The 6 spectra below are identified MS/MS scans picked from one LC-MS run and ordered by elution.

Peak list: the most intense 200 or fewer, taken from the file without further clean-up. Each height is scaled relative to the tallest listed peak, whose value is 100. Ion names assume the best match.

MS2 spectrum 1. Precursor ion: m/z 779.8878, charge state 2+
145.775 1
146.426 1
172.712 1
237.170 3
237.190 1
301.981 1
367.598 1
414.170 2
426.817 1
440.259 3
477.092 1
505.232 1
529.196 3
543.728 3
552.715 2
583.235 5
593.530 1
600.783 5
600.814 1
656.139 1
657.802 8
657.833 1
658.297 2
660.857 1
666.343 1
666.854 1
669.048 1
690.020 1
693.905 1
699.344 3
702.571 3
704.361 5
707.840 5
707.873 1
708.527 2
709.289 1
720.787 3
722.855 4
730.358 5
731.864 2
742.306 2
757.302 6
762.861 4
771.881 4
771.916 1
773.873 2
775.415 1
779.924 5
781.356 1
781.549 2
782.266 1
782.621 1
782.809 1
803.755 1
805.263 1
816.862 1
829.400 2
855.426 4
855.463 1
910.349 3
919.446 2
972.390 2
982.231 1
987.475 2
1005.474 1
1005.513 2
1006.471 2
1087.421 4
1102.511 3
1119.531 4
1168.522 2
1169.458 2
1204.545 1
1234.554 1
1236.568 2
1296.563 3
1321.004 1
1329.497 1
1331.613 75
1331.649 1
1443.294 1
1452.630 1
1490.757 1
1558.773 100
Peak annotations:
ion	m/z
y12-17^2	657.802
y12-17^2 13C	658.297
y6	704.361
y13^2	730.358
b8	855.426
y9-18	987.475
y10-17	1102.511
y10	1119.531
y11	1234.554
b12-17	1296.563
y12	1331.613
p	1558.773
Likeliest peptide: VKPDNSDVETNNVK, probable, 90%
Bond coverage: 5 of 13; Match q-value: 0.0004; Neutral mass: 1557.761 Da

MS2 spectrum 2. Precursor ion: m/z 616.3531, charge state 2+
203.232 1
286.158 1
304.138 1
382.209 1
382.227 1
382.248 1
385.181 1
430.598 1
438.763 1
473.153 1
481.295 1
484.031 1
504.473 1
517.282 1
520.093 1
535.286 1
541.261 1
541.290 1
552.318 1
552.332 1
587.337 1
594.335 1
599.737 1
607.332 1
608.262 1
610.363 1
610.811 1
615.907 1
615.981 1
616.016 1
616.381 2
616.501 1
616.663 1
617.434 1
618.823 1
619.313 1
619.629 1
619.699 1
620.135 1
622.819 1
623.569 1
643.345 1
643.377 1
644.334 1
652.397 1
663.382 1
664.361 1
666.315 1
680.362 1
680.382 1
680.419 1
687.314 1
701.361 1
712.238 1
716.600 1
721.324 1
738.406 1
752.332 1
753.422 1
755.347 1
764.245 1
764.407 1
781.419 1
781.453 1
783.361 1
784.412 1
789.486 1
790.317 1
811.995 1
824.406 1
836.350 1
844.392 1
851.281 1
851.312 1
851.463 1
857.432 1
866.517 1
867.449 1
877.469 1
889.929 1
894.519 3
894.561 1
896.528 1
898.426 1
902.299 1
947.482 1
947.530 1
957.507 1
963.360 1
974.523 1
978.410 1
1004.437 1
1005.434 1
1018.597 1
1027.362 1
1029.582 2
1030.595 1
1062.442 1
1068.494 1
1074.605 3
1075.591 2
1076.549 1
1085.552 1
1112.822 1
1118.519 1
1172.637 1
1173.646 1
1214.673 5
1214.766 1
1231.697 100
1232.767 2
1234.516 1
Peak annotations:
ion	m/z
b8-18^2	382.209
b4	382.227
b9-18^2	438.763
b5	481.295
y4-17	535.286
y4	552.318
b6	552.332
p-18^2	607.332
b7	680.382
b8-17	764.407
b8	781.419
a9	866.517
b9	894.519
y8	947.530
y10	1075.591
p	1231.697
Likeliest peptide: RGAPVAQTLYR, probable, 90%
Bond coverage: 8 of 10; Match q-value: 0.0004; Neutral mass: 1230.692 Da

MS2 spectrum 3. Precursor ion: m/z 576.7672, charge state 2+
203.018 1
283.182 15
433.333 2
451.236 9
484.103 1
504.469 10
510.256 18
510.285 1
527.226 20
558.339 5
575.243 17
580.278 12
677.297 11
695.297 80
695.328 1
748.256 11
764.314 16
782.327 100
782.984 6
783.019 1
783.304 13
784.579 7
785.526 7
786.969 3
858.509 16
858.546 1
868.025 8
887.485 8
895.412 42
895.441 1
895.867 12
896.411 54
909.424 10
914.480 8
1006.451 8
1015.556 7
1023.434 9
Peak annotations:
ion	m/z
y5	695.297
y6-18	764.314
y6	782.327
y7	895.412
y8-17	1006.451
Likeliest peptide: EQLSDEEFR, secure, 99%
Bond coverage: 3 of 8; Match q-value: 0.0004; Neutral mass: 1151.520 Da

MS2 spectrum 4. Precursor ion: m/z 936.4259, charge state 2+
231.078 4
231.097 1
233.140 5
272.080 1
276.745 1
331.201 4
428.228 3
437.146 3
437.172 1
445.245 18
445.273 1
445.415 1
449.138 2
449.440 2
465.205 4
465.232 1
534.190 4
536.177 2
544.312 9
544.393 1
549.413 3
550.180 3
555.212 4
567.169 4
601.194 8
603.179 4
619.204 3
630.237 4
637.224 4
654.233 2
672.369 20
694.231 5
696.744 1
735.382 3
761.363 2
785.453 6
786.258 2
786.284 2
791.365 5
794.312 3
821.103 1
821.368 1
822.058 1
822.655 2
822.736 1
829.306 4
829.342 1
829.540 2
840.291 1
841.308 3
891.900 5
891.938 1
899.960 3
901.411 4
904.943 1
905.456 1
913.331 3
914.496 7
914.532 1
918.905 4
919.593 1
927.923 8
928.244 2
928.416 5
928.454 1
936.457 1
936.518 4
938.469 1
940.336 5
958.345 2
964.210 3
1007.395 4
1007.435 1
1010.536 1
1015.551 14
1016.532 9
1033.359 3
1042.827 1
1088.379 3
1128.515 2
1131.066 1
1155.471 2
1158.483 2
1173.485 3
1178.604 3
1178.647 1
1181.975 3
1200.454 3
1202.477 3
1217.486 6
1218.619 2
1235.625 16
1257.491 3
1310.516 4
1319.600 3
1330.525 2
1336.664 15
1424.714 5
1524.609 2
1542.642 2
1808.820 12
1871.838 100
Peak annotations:
ion	m/z
y3	331.201
y4	445.245
b4	449.138
b5	536.177
y5	544.312
b6-18	619.204
b7-64	630.237
b6	637.224
y6	672.369
b7	694.231
y14-17^2	761.363
y7	785.453
y16-18^2	891.900
y8	914.496
p-17^2	927.923
b9-18	940.336
b9	958.345
y9	1015.551
y10	1178.604
b11	1200.454
y11-17	1218.619
y11	1235.625
b12-18	1310.516
y12	1336.664
b14-17	1524.609
p	1871.838
Likeliest peptide: AM[+15.9949]DDSTGYTELQVNPSK, secure, 99%
Bond coverage: 11 of 16; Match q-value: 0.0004; Neutral mass: 1870.837 Da

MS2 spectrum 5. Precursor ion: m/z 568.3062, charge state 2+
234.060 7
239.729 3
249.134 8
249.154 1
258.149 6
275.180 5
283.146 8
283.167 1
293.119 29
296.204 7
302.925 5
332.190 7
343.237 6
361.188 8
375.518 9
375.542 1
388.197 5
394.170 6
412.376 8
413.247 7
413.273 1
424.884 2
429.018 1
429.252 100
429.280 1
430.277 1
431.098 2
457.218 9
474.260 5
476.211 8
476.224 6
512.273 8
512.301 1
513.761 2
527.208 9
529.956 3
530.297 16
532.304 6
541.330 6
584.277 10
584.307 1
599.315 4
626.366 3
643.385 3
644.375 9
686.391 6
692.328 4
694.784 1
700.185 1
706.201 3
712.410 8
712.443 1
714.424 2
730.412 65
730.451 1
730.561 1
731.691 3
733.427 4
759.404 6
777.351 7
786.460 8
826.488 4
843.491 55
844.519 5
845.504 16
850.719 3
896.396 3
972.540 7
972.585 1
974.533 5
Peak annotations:
ion	m/z
y2-17	258.149
b2	293.119
y3	332.190
y8-18^2	413.247
y4	429.252
y5-18	512.273
y5	530.297
y6-17	626.366
y6	643.385
y7-18	712.410
y7	730.412
y8	843.491
y9	972.540
Likeliest peptide: YEISLTPGQK, secure, 99%
Bond coverage: 7 of 9; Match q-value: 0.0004; Neutral mass: 1134.598 Da

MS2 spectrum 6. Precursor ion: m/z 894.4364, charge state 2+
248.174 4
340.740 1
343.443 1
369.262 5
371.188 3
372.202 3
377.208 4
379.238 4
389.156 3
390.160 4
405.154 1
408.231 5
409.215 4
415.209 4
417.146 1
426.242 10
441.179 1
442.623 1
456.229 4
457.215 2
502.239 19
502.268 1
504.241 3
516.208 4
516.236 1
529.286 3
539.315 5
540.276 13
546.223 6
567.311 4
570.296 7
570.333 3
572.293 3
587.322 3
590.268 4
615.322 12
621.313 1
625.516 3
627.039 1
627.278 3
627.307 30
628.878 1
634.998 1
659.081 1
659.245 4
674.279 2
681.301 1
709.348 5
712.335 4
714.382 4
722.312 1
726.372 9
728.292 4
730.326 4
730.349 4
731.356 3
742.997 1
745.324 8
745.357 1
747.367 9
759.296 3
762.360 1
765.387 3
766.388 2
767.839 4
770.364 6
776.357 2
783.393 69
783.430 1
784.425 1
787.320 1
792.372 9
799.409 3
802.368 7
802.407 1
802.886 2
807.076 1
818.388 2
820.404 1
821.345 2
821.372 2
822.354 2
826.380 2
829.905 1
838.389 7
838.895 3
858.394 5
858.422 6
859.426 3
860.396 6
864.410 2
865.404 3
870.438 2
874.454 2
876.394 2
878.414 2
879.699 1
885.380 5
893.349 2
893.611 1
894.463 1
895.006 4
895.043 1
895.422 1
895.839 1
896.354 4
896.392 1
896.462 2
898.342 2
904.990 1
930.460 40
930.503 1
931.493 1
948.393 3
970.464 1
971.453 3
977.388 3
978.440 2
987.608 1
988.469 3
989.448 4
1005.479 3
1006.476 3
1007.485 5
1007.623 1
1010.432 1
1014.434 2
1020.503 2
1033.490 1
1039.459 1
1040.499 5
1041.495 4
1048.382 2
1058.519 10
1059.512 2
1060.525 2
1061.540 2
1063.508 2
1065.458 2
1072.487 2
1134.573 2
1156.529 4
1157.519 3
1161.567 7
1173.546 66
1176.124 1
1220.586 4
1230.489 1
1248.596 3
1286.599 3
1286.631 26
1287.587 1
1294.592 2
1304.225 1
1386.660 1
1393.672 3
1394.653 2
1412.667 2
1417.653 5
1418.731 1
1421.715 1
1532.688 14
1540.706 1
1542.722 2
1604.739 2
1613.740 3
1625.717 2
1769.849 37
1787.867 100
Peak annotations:
ion	m/z
b4	371.188
y3	377.208
y8-17^2	457.215
b5	502.239
y4	540.276
a6	587.322
b6	615.322
y5	627.307
y12^2	709.348
b7-18	712.335
y6	726.372
b7	730.349
b7 13C	731.356
y7-18	765.387
y7-18 13C	766.388
y7	783.393
y14^2	802.368
b8	858.394
y8	930.460
b9	1005.479
b9 13C	1006.476
y9-18	1040.499
y9-18 13C	1041.495
y9	1058.519
y10-17	1156.529
b11	1161.567
y10	1173.546
b12	1248.596
y11	1286.631
b13-18	1393.672
b13-17	1394.653
y12	1417.653
y13	1532.688
b14	1540.706
p	1787.867
Likeliest peptide: LAADMLDQFGVSYETK, secure, 99%
Bond coverage: 13 of 15; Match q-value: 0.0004; Neutral mass: 1786.858 Da

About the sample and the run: Conditions of this sample: organism: Vibrio parahaemolyticus; strain: RIMD2210633. Peptides were produced with trypsin as the protease.